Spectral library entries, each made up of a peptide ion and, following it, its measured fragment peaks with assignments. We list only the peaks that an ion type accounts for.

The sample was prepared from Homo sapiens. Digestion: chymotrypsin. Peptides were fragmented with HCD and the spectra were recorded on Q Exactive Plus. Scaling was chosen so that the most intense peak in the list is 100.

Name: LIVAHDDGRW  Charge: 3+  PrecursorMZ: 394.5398
(856.368,46) y7
(785.327,38) y6
(648.271,78) y5
(534.758,12) y9++
(533.243,29) y4
(478.220,35) y8++
(428.688,68) y7++
(418.219,40) y3
(308.173,14) VAH internal
(227.175,13) b2
(199.180,100) a2
(159.091,12) W immonium
(110.071,71) H immonium
Certainty: confident

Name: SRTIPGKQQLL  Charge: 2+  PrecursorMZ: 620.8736
(868.496,15) b8
(783.463,24) y7
(740.441,24) b7
(652.377,28) PGKQQL internal
(612.346,100) b6
(611.859,38) precursor-H2O++
(555.323,19) b5
(546.317,11) b10-H2O++
(539.289,6) PGKQQ internal
(498.781,24) b9++
(490.267,8) b9-NH3++
(458.273,71) b4
(434.757,8) b8++
(430.275,18) a4
(426.243,7) b8-NH3++
(425.750,14) b8-H2O++
(345.188,7) b3
(283.176,7) PGK internal
(227.114,6) b2-NH3
(132.102,8) y1
(101.072,8) Q immonium
Certainty: confident

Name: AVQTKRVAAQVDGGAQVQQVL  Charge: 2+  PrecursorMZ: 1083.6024
(1807.978,18) b18
(1679.917,46) b17
(1651.914,19) a17
(1638.878,10) y16
(1580.844,29) b16
(1452.781,26) b15
(1381.756,13) b14
(1324.724,13) b13
(1267.710,91) b12
(1152.682,46) b11
(1124.686,10) a11
(1075.093,44) precursor-NH3++
(1074.600,14) precursor-H2O++
(1053.607,35) b10
(1018.056,71) b20++
(1009.536,24) b20-NH3++
(1009.056,10) b20-H2O++
(968.519,100) b19++
(960.010,35) b19-NH3++
(959.511,17) b19-H2O++
(925.557,26) b9
(904.491,64) b18++
(899.498,14) y9
(895.984,17) b18-NH3++
(895.487,13) b18-H2O++
(854.516,33) b8
(840.462,49) b17++
(790.926,66) b16++
(783.477,21) b7
(684.408,15) b6
(487.285,24) y4
(470.266,12) y4-NH3
(469.275,26) y4-H2O
(455.263,12) VQQV internal
(359.230,12) y3
(356.192,37) QVQ internal
(341.217,20) y3-H2O
(299.171,23) b3
(257.124,29) QQ internal
(231.172,12) y2
(228.134,17) VQ internal
(200.140,11) VQ-CO internal
(171.114,10) b2
(132.102,14) y1
(101.071,17) Q immonium
Certainty: confident